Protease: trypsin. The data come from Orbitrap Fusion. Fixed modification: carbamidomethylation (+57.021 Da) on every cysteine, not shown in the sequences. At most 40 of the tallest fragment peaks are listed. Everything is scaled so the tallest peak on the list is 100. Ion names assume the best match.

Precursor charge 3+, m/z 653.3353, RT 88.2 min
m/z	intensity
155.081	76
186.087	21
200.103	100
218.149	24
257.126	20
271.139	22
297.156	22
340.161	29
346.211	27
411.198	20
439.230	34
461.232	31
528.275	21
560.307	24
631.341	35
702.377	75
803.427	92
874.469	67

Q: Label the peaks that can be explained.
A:
- 218.149: y2
- 346.211: y3
- 461.232: y4
- 560.307: y5
- 631.341: y6
- 702.377: y7
- 803.427: y8
- 874.469: y9
- 200.103: b3
- 271.139: b4
- 528.275: b7
- 340.161: b5-H2O
- 411.198: b6-H2O
- 186.087: internal-GQ
- 257.126: internal-GQA

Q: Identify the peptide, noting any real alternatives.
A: GAAASAVGQATAQATAAVDQAK [almost certain]

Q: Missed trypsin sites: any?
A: None were missed.

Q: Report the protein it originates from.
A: ADP-ribosylglycohydrolase (CHLRE_11g477950v5, A0A2K3D8I0), residues 883 to 904.

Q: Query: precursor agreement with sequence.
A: Using the theoretical m/z of 653.3361, one obtains an error of -1.2 ppm.

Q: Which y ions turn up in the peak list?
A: y2, y3, y4, y5, y6, y7, y8 and y9.